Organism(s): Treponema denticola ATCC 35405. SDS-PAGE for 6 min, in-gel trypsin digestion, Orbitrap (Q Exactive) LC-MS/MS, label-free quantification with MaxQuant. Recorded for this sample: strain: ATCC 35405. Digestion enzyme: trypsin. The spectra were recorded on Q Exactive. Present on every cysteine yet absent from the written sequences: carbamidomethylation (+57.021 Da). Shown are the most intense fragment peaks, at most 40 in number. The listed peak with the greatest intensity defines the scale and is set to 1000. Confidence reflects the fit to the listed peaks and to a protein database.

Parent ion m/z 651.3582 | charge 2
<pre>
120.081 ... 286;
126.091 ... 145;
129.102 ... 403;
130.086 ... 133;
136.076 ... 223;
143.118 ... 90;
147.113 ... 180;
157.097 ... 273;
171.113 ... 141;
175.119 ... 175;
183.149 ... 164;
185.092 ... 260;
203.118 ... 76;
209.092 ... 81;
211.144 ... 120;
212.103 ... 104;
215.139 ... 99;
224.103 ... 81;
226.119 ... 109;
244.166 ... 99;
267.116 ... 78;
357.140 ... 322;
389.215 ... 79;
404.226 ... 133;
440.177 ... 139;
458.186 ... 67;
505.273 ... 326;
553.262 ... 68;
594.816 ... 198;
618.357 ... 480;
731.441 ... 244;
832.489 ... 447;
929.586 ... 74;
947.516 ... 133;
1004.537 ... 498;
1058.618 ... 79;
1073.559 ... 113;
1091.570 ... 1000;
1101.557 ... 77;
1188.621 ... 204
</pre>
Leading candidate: IPSGDTILTAGTR, near certain
Monoisotopic mass: 1300.6987 Da
Mass error: +2.4 ppm
Bond coverage: 10 of 12
Protein's organism: Treponema denticola
Order not fixed by the main ion series: A10-T12
Fragment assignments: 1091.570 [y11], 1004.537 [y10], 618.357 [y6], 832.489 [y8], 505.273 [y5], 357.140 [internal PSGD], 157.097 [internal PS-CO], 185.092 [internal PS], 731.441 [y7], 1188.621 [y12], 594.816 [y12++], 175.119 [y1], 183.149 [a2], 947.516 [y9], 404.226 [y4], 211.144 [b2], 1073.559 [y11-H2O], 215.139 [internal TI], 553.262 [b6-H2O], 458.186 [internal PSGDT]